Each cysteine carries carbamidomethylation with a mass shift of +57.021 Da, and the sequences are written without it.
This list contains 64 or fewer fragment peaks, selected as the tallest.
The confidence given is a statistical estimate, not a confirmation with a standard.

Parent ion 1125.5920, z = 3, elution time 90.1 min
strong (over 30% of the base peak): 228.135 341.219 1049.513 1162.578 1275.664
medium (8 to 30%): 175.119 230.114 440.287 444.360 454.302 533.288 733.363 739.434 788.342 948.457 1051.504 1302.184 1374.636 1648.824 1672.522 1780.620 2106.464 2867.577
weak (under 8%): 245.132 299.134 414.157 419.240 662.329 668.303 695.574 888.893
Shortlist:
- LNLLVEGITTQSENITQSSALITNTAENMLR 0.90
Molecular formula: C142H244N40O52S; Theoretical neutral mass: 3373.7399 Da; Precursor mass error: +4.2 ppm; Bonds covered: 14 of 30; Neutral mass: 3373.754 Da; Residues whose order the peaks leave open: L1-N2, V5-G7, I8-T16, Q17-A20, N24-T25, M29-L30
Peak identities:
| m/z | ion |
|---|---|
| 175.119 | y1 +R |
| 419.240 | y3 +ML |
| 533.288 | y4 +N |
| 662.329 | y5 +E |
| 733.363 | y6 +A |
| 948.457 | y8 +NT |
| 1049.513 | y9 +T |
| 1162.578 | y10 +I |
| 1275.664 | y11 +L |
| 1648.824 | y15 |
| 228.135 | b2 +LN |
| 341.219 | b3 +L |
| 454.302 | b4 +L |
| 739.434 | b7 +VEG |
| 230.114 | internal-TQ |
| 245.132 | internal-ML |
| 440.287 | internal-NLLV |

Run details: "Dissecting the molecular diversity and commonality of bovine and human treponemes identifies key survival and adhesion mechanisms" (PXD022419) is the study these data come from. Sample conditions: material: cell pellet. Digestion of the proteins employed trypsin. Source instrument: Q Exactive.